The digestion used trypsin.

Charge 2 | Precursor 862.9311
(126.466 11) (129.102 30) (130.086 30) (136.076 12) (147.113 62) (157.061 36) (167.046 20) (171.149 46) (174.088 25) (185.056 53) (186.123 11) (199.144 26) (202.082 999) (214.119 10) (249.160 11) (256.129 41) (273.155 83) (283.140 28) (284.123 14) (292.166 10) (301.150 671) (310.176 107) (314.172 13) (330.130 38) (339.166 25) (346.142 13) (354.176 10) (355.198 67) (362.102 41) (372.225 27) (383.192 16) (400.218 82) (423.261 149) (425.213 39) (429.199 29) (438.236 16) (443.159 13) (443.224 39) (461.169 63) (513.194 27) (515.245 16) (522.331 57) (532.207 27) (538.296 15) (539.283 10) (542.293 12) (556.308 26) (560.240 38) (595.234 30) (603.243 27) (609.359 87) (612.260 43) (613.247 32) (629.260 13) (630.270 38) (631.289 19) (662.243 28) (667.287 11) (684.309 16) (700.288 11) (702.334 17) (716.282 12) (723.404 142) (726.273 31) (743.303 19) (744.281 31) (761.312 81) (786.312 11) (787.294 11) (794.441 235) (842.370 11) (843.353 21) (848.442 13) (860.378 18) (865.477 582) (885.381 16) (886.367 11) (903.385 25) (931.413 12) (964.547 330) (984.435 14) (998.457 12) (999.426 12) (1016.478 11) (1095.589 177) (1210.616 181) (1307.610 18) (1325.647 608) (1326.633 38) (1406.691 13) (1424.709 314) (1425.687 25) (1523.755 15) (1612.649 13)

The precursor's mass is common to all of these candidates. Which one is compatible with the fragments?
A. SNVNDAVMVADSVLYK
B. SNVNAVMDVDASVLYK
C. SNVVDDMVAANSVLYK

C, that is, SNVVDDMVAANSVLYK. Compare the matched b and y ions: 9 for A, 9 for B and 21 for C.

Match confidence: 0.99
Peak assignments: b2 = 202.082, b3 = 301.150, y12 = 1325.647, y8 = 865.477, y9 = 964.547, y13 = 1424.709, y7 = 794.441, y11 = 1210.616, y10 = 1095.589, y3 = 423.261, y6 = 723.404, y2 = 310.176, y5 = 609.359, a3 = 273.155, b4 = 400.218, b7 = 761.312, int(VDDM) = 461.169, y1 = 147.113, y4 = 522.331, b2-NH3 = 185.056, int(VV-CO) = 171.149, b6-H2O = 612.260, int(DDM) = 362.102, int(VDD) = 330.130, b6 = 630.270, b6-NH3 = 613.247, b7-NH3 = 744.281, y1-NH3 = 130.086, y1-H2O = 129.102, int(VVDD) = 429.199, b3-H2O = 283.140, a4 = 372.225, int(VV) = 199.144, a2 = 174.088, b8-NH3 = 843.353, b7-H2O = 743.303, b8 = 860.378, b5 = 515.245, b4-NH3 = 383.192, b10-H2O = 984.435, b3-NH3 = 284.123, int(VVD) = 314.172, y13-H2O = 1406.691, y8-NH3 = 848.442, int(DMV) = 346.142, imm(Y) = 136.076, b9 = 931.413, int(NV-CO) = 186.123, b8-H2O = 842.370, int(NV) = 214.119, y2-H2O = 292.166